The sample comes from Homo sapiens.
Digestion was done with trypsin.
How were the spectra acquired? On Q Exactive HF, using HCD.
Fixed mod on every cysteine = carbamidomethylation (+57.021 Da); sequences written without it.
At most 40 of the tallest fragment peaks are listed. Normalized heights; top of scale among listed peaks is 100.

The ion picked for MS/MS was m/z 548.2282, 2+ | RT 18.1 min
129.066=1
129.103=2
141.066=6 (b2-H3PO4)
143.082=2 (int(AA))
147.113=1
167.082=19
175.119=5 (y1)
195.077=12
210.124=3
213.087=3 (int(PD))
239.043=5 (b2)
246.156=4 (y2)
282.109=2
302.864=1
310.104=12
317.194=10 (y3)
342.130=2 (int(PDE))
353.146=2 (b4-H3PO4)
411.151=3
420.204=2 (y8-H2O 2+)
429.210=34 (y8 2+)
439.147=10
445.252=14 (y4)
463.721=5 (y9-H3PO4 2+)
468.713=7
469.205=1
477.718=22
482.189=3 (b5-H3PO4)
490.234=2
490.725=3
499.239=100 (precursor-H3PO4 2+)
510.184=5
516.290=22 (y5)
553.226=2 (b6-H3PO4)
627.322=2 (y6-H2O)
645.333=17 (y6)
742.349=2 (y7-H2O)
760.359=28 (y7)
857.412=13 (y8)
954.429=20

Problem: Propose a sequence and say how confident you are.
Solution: AS(+79.97)PDEAQAAR - 99%

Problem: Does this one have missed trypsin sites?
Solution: It has none.